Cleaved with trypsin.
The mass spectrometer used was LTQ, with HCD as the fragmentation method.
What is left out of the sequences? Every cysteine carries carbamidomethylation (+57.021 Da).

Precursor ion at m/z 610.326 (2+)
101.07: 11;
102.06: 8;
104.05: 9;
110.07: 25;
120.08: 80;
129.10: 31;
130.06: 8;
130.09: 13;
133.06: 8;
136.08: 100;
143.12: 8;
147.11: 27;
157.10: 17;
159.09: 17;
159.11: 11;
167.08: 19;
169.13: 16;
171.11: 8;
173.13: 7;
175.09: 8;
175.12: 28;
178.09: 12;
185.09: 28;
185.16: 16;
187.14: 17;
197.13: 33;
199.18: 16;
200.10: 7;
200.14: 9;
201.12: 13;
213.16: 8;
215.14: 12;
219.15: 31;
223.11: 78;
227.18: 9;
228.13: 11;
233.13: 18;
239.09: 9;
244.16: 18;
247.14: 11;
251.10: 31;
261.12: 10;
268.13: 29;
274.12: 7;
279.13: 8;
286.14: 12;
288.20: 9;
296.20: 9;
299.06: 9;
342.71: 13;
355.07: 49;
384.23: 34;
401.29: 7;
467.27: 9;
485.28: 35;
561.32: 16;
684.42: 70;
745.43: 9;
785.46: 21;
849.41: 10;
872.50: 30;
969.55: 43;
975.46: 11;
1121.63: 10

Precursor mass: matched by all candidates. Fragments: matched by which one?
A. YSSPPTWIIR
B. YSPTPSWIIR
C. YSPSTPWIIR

Answer: C (YSPSTPWIIR).

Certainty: almost certain
Peak annotations: imm(Y) at 136.08, imm(W) at 159.09, y1 at 175.12, a2 at 223.11, b2 at 251.10, PST-18 internal at 268.13, PST internal at 286.14, y2 at 288.20, y5(2+) at 342.71, y6-18(2+) at 384.23, y3 at 401.29, y8(2+) at 485.28, y5 at 684.42, y6 at 785.46, y7 at 872.50, y8 at 969.55